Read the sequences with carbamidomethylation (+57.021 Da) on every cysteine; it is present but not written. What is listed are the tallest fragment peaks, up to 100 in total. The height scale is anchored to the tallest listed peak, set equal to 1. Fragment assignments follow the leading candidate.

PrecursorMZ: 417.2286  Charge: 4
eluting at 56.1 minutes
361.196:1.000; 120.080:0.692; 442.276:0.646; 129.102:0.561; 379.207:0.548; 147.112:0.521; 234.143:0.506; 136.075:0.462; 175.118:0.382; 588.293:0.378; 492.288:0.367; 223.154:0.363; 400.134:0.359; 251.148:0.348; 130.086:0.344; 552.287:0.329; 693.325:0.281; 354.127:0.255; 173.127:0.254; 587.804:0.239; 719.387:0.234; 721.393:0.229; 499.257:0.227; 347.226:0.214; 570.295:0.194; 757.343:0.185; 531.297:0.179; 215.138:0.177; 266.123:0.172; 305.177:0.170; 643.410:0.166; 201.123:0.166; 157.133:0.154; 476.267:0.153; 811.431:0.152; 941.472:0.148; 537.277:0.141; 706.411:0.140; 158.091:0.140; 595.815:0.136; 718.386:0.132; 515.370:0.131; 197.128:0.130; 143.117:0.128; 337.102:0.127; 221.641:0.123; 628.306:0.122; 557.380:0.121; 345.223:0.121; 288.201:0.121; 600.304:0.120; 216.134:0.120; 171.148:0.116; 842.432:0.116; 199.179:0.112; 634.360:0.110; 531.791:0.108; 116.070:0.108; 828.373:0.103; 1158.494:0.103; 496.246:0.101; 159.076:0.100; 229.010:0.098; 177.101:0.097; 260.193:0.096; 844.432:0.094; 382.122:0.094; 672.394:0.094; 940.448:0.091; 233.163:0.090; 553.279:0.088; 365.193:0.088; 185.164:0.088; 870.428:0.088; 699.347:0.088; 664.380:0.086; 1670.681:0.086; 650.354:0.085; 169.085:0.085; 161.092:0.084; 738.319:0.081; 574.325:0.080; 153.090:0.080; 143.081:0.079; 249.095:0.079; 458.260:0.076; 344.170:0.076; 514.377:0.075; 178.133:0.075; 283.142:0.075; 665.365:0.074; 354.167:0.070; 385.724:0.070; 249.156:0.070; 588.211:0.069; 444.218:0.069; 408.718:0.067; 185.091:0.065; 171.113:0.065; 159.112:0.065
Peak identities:
147.112: y1 +K
234.143: y2 +S
347.226: y3 +L
476.267: y4 +E
552.287: y9^2
587.804: y10^2 +A
251.148: b2 +HI
379.207: b3 +Q
492.288: b4 +L
531.297: b9^2
595.815: b10^2 +E
129.102: y1-H2O
130.086: y1-NH3
216.134: y2-H2O
458.260: y4-H2O
361.196: b3-H2O
223.154: a2
499.257: IRND internal
ID: HIQLAIRNDEELSK, probability 0.99
Elemental formula: C71H120N22O24
Calculated mass: 1664.8846 Da
Precursor mass error: +0.4 ppm
Matched intensity: 35%
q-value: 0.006
Observed mass: 1664.885 Da
Order taken from the database: H1-I2, I6-D9

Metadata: Sample conditions: organism: bacterioplankton community (unclassified bacteria); material: seawater, 0.2-3 µm filter fraction (free-living bacteria); setting: coastal North Sea, 1 m depth, spring phytoplankton bloom; time: sampling day 7; time of day: 9 pm (late); fraction: gel slice 19. The peptides result from digestion with trypsin. For these measurements the instrument was Q Exactive and fragmentation was done by HCD.